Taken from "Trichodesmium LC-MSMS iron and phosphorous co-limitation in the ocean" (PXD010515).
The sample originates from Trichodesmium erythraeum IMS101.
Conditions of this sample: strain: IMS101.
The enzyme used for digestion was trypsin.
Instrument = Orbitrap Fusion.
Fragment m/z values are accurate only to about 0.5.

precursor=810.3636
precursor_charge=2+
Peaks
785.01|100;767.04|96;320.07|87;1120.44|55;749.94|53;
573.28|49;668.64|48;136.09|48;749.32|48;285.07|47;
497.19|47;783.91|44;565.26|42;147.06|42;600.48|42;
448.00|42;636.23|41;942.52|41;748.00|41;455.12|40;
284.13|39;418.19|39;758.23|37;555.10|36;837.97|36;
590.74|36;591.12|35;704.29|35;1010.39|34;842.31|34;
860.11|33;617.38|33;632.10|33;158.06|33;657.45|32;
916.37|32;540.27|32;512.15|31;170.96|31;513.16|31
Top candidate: FGDYQC(+57.02)NVAM(+15.99)SLAK
Match confidence: 0.90
Other candidates: none close
Precursor mass error: +0.4 ppm
Matched intensity: 17%
Source protein: Arginine--tRNA ligase (argS, Q10XL4)
Position in protein: 39-52
Observed mass: 1618.713 Da
Residues the ladder does not order: F1-D3, Y4-V8, S11-A13
Peaks accounted for: 136.09 -> imm(Y) | 147.06 -> y1 | 320.07 -> b3 | 418.19 -> y4 | 565.26 -> y5 | 636.23 -> y6